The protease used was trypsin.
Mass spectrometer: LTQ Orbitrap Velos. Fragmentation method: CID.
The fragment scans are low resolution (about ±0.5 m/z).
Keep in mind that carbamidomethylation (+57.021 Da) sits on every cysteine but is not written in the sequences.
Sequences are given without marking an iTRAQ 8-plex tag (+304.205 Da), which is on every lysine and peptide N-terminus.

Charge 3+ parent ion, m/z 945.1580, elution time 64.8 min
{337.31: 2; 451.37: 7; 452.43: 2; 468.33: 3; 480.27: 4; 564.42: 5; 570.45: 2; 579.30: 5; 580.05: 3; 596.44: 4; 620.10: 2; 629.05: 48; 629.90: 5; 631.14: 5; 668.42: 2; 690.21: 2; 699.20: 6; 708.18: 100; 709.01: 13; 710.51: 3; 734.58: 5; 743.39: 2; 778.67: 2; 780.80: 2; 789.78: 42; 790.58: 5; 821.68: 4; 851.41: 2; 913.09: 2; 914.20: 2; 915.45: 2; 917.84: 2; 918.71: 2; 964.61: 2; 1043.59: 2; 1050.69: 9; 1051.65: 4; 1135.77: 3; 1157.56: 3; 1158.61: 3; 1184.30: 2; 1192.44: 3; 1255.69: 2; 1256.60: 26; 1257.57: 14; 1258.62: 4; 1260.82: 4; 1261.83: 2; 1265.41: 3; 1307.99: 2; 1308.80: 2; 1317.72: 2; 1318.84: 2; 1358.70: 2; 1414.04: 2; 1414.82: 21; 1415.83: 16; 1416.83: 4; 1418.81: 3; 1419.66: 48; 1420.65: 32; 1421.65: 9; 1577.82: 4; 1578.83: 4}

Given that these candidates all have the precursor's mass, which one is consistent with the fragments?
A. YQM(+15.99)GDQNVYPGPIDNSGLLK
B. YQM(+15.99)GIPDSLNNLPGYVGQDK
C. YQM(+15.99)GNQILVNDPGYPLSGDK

Final answer: A, YQM(+15.99)GDQNVYPGPIDNSGLLK.

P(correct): 99%
Ions assigned: {"451.37": "y1", "452.43": "y1 M+1", "468.33": "b1", "564.42": "y2", "596.44": "b2", "629.05": "b8 2+", "708.18": "y11 2+", "734.58": "y4", "743.39": "b3", "789.78": "y12 2+", "821.68": "y5", "915.45": "b5", "1043.59": "b6", "1050.69": "y7 or b16 2+", "1135.77": "b18 2+", "1157.56": "b7", "1158.61": "b7 M+1", "1256.60": "b8", "1257.57": "b8 M+1", "1260.82": "y9", "1261.83": "y9 M+1", "1317.72": "y10", "1318.84": "y10 M+1", "1414.82": "y11", "1415.83": "y11 M+1", "1419.66": "b9", "1420.65": "b9 M+1", "1577.82": "y12", "1578.83": "y12 M+1"}